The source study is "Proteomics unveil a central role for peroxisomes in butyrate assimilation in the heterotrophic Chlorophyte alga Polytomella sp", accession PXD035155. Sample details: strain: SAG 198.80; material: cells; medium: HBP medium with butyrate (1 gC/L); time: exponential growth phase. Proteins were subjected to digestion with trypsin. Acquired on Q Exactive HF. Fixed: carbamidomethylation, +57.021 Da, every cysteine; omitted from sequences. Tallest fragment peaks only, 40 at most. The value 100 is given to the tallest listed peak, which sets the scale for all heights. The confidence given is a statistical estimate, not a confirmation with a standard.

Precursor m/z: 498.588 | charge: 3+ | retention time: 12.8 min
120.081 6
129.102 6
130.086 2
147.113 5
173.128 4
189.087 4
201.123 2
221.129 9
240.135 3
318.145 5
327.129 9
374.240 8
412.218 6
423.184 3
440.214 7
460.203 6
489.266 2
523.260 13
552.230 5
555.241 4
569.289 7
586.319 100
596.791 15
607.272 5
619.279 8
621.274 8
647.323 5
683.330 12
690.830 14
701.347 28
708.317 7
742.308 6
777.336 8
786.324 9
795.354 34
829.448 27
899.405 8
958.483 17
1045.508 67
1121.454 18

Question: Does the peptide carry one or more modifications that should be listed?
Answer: Yes, this peptide carries deamidation on N10.

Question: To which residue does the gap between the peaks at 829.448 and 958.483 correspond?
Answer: Gap of 129.035 observed, consistent with residue mass 129.043 for glutamate (E).

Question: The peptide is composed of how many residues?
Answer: Residues: 13.

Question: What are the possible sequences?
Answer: {"ISTFSEKDPN(deam)NIK": 0.90, "ISTFSEKDPNN(deam)IK": 0.05}
Localization is not certain.

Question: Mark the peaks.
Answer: 147.113 y1, 374.240 y3, 489.266 y4, 586.319 y5, 701.347 y6, 829.448 y7, 958.483 y8, 1045.508 y9, 523.260 y9++, 596.791 y10++, 647.323 y11++, 690.830 y12++, 201.123 b2, 129.102 y1-H2O, 130.086 y1-NH3, 569.289 y5-NH3, 683.330 y6-H2O, 173.128 a2, 189.087 internal ST, 327.129 internal PN(deam)N, 423.184 internal STFS, 440.214 internal PN(deam)NI, 460.203 internal SEKD, 120.081 imm(F)

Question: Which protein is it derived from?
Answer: Glyceraldehyde-3-phosphate dehydrogenase (PPAR00522_LOCUS9514, A0A7S0V1G1, Polytomella parva), residues 101 to 113; it is shared, with other genes numbering 1.